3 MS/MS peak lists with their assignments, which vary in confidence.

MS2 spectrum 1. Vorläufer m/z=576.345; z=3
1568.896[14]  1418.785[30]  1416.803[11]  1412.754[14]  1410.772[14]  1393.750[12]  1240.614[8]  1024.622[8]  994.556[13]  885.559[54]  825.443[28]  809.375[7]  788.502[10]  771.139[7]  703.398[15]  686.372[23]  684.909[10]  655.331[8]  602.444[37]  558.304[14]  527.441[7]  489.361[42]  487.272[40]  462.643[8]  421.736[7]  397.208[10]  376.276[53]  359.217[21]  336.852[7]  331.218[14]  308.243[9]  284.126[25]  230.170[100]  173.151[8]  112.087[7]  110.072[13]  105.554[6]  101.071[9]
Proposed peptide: (tmt)-EQAQRPGELLK(tmt)
Match probability: 99%
Close rivals: none in contention
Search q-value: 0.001
Residues whose order the peaks leave open: G7-E8
Ions assigned: imm Q = 101.071, imm R-17 = 112.087, tag ion = 230.170, internal PGE = 284.126, a1 = 331.218, b1 = 359.217, y1 = 376.276, internal PGEL = 397.208, b5^2 = 421.736, b2 = 487.272, y2 = 489.361, b3 = 558.304, y3 = 602.444, y10^2 = 684.909, b4 = 686.372, y5 = 788.502, b5-17 = 825.443, y6 = 885.559, y7-17 = 1024.622

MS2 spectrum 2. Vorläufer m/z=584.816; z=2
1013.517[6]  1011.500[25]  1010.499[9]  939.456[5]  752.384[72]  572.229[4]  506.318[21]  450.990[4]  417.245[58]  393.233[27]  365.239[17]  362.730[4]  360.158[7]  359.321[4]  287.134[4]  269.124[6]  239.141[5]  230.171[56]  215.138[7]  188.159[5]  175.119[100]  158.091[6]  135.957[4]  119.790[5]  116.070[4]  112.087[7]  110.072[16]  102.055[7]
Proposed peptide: (tmt)-YIMDLER
Match probability: 80%
Close rivals: none in contention
Ions assigned: imm E = 102.055, imm R-17 = 112.087, y1-17 = 158.091, y1 = 175.119, tag ion = 230.171, y2-17 = 287.134, internal IMD = 360.158, a1 = 365.239, b1 = 393.233, y3 = 417.245, b2 = 506.318, b4 = 752.384

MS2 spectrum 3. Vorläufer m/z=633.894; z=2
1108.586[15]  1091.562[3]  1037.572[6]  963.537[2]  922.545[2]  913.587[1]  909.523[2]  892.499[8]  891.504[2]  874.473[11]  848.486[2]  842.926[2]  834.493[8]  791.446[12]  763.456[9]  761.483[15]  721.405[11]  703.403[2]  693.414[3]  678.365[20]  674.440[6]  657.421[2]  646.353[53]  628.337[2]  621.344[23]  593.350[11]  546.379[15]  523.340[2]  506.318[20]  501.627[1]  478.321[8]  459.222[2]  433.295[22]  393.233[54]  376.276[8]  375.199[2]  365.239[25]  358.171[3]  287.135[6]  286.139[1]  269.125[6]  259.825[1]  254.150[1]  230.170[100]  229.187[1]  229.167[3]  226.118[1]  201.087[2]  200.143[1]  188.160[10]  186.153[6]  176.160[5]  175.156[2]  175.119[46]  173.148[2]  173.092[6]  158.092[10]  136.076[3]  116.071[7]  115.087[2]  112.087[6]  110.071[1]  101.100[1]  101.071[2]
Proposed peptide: (tmt)-YISQLGK(tmt)
Match probability: 98%
Close rivals: none in contention
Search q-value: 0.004
Residues whose order the peaks leave open: none
Ions assigned: imm Q = 101.071, imm Y = 136.076, tag ion = 230.170, a1 = 365.239, y1 = 376.276, b1 = 393.233, y2 = 433.295, a2 = 478.321, b2 = 506.318, y3 = 546.379, b3 = 593.350, y4-17 = 657.421, y4 = 674.440, a4 = 693.414, b4-18 = 703.403, b4 = 721.405, b5 = 834.493, b6 = 891.504

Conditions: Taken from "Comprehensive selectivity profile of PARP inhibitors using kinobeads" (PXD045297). Origin (species): Homo sapiens. Kinobeads competition pull-down with PARP inhibitors (olaparib, talazoparib, niraparib) in a lysate mix of human cell lines and placenta, in a 9-point dose-response with TMT quantification. The aim is to find kinase off-targets of each inhibitor. The digestion used trypsin.